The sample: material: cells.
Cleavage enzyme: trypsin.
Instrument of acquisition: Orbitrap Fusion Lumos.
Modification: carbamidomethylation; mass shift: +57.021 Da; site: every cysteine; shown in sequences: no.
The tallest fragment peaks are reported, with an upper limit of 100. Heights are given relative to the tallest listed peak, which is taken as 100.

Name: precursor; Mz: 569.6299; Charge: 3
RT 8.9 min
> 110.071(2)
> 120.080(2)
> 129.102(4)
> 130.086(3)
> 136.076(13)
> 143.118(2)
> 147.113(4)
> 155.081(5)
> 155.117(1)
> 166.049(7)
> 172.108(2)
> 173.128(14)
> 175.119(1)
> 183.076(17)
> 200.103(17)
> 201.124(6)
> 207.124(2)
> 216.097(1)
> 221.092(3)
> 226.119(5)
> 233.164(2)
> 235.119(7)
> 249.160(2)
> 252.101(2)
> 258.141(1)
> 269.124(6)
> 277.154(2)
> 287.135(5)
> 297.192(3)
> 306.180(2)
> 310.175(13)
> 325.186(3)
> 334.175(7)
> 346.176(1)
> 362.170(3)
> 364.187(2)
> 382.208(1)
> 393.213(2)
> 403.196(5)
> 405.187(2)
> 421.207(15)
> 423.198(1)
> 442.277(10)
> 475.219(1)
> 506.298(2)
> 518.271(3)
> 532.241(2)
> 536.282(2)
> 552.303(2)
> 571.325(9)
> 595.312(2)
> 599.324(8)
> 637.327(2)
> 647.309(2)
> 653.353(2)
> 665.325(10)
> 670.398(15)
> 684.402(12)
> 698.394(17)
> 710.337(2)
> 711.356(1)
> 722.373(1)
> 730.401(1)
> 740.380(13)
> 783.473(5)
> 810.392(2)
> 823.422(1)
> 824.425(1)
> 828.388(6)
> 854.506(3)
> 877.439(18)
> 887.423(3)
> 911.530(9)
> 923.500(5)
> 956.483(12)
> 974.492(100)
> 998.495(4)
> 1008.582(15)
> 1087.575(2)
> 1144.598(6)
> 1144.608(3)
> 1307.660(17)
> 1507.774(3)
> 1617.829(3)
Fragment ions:
* 147.113 = y1 +K
* 310.175 = y2 +Y
* 552.303 = y4 +LE
* 653.353 = y5 +T
* 740.380 = y6 +S
* 877.439 = y7 +H
* 974.492 = y8 +P
* 1087.575 = y9 +I
* 1144.598 = y10 +G
* 1307.660 = y11 +Y
* 1507.774 = y13 +SI
* 200.103 = b2 +AQ
* 287.135 = b3 +S
* 129.102 = y1-H2O
* 130.086 = y1-NH3
* 421.207 = y3-H2O
* 722.373 = y6-H2O
* 956.483 = y8-H2O
* 1617.829 = y14-H2O
* 183.076 = b2-NH3
* 269.124 = b3-H2O
* 382.208 = b4-H2O
* 172.108 = a2
* 173.128 = int. SI-CO
* 201.124 = int. SI
* 207.124 = int. PH-CO
* 216.097 = int. QS
* 221.092 = int. YG
* 235.119 = int. PH
* 249.160 = int. IY-CO
* 277.154 = int. IY
* 334.175 = int. IYG
* 346.176 = int. SIY-H2O
* 364.187 = int. SIY
* 423.198 = int. PHST
* 536.282 = int. PHSTL
* 665.325 = int. PHSTLE
* 110.071 = immonium H
* 136.076 = immonium Y
Candidate sequences:
- AQSIYGIPHSTLEYK (very high, 99%)
Elemental formula: C78H119N19O24; Backbone bonds with an ion: 12 of 14; Neutral mass: 1705.868 Da